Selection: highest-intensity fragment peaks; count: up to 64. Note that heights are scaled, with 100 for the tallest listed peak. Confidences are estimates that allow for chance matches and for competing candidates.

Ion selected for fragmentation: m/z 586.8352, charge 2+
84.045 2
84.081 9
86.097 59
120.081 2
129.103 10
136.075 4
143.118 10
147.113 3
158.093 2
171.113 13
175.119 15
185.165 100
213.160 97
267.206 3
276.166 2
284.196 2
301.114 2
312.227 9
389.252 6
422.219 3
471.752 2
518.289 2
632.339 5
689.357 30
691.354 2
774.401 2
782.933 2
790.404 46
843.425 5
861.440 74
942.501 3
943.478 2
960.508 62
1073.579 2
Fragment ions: 175.119 is y1; 276.166 is y2; 389.252 is y3; 518.289 is y4; 632.339 is y5; 689.357 is y6; 790.404 is y7; 861.440 is y8; 960.508 is y9; 213.160 is b2; 312.227 is b3; 158.093 is y1-NH3; 843.425 is y8-H2O; 422.219 is y8-H2O²⁺; 942.501 is y9-H2O; 943.478 is y9-NH3; 471.752 is y9-H2O²⁺; 185.165 is a2; 143.118 is int(VA-CO); 171.113 is int(VA); 284.196 is int(LVA); 301.114 is int(GNE); 84.045 is E-H2O immonium; 86.097 is L/I immonium
First choice: VLVATGNEITR, probability 99%
Modifications: none; Calculated monoisotopic mass: 1171.6561 Da; Explained intensity: 94%; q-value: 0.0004; Protein match: Coatomer subunit beta' (LMXM_32_3210, E9B4G0); Position in protein: 316-326; Measured neutral mass: 1171.656 Da

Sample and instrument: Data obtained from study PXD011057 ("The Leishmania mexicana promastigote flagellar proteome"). Taxon: Leishmania mexicana MHOM/GT/2001/U1103. The study defines the protein composition of the Leishmania mexicana promastigote flagellum. Promastigotes were deflagellated by calcium shock and mechanical shearing; isolated flagella and deflagellated cell bodies were each split into detergent-soluble and detergent-insoluble fractions, and the four fractions were compared by label-free spectral index quantitation (SINQ) to find proteins enriched in each. Digest: trypsin. Which instrument? Q Exactive.